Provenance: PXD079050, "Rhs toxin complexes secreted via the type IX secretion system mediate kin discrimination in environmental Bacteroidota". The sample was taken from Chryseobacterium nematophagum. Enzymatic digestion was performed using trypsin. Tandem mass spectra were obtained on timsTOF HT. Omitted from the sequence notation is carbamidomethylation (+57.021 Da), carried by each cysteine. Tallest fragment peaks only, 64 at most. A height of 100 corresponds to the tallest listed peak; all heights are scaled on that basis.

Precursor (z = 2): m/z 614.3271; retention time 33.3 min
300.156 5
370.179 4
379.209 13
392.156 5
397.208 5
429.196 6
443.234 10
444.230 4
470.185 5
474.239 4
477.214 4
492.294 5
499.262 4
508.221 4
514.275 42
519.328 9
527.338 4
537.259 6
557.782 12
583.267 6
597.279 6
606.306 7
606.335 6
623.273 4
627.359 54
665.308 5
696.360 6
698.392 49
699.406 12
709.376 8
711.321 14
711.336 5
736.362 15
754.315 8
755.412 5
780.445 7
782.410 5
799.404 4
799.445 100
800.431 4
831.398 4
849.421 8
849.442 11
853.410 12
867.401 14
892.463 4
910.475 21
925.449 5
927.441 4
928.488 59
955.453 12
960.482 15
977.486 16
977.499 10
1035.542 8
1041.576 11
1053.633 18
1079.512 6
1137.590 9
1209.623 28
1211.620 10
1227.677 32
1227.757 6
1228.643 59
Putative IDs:
1. ADIETALANGPR (prob. 99%)
Chemical formula: C51H86N16O19
Calculated mass: 1226.6255 Da
Precursor error: +11.5 ppm
Cleavages seen: 7 of 11
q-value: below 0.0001
Source protein: Isocitrate dehydrogenase [NADP] (D1632_09180, A0A3M7LB53)
Location: 316-327
Taxon: Chryseobacterium nematophagum
Measured neutral mass: 1226.640 Da
Peak identities:
mz,ion
300.156,b3
429.196,b4
443.234,y4
514.275,y5
627.359,y6
696.360,b7-H2O
698.392,y7
782.410,y8-NH3
799.445,y8
910.475,y9-H2O
928.488,y9
1041.576,y10